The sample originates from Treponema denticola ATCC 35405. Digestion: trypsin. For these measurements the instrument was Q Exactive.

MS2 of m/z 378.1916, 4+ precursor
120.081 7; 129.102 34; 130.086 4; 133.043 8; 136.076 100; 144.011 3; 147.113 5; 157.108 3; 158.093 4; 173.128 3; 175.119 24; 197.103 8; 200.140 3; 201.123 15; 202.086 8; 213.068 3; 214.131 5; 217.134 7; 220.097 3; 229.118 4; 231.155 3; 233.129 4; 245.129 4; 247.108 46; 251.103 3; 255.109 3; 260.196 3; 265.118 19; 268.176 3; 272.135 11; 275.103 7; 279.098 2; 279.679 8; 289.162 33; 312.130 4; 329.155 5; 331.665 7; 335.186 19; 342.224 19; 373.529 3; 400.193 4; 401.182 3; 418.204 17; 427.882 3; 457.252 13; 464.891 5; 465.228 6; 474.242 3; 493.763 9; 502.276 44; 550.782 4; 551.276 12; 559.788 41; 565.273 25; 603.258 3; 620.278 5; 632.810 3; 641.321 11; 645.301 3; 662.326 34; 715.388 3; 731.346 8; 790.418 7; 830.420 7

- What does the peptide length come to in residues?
  12 amino acid residues.

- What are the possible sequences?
  VEYDGRKPFENR (prob. 0.99)

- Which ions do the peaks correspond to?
  175.119 is y1; 289.162 is y2; 418.204 is y3; 565.273 is y4; 662.326 is y5; 331.665 is y5++; 790.418 is y6; 502.276 is y8++; 335.186 is y8+++; 559.788 is y9++; 373.529 is y9+++; 641.321 is y10++; 427.882 is y10+++; 229.118 is b2; 157.108 is y1-H2O; 158.093 is y1-NH3; 272.135 is y2-NH3; 400.193 is y3-H2O; 401.182 is y3-NH3; 645.301 is y5-NH3; 493.763 is y8-NH3++; 550.782 is y9-H2O++; 551.276 is y9-NH3++; 632.810 is y10-NH3++; 830.420 is b7-H2O; 201.123 is a2; 214.131 is internal GR; 217.134 is internal PF-CO; 245.129 is internal PF; 251.103 is internal YD-CO; 279.098 is internal YD; 329.155 is internal DGR; 342.224 is internal GRK; 457.252 is internal DGRK; 120.081 is F immonium; 136.076 is Y immonium